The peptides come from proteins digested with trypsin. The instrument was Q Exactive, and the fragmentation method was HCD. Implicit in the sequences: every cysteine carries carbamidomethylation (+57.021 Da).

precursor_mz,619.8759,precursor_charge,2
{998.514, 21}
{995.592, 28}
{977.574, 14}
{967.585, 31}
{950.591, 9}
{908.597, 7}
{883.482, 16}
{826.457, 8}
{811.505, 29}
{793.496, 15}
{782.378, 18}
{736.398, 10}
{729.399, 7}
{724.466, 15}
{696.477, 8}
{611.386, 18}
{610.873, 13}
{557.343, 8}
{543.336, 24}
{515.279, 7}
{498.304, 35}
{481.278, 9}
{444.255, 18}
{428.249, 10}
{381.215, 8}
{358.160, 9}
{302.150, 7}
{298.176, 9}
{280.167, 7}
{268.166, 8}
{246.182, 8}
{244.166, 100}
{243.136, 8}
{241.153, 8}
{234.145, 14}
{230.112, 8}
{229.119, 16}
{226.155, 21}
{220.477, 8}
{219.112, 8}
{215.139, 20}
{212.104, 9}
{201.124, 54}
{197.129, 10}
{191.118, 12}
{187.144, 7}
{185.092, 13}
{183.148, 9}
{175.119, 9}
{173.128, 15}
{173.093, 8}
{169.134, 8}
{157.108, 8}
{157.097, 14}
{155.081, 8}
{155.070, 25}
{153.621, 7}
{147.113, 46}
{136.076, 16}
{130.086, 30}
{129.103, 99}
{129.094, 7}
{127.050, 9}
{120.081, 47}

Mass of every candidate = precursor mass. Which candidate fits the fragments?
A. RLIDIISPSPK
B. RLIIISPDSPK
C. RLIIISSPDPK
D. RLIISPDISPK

A
b and y ions that find a matching peak: 9 for A, 5 for B, 5 for C and 4 for D.

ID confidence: near certain
Peaks accounted for: 244.17 is y2, 129.10 is y1-H2O, 147.11 is y1, 498.30 is b4, 130.09 is y1-NH3, 811.51 is b7, 995.59 is b9, 226.16 is y2-H2O, 611.39 is b5, 793.50 is b7-H2O, 724.47 is b6, 977.57 is b9-H2O, 610.87 is p-H2O++, 428.25 is y4, 481.28 is b4-NH3, 298.18 is int(ISP), 696.48 is a6, 280.17 is int(ISP-H2O), 515.28 is y5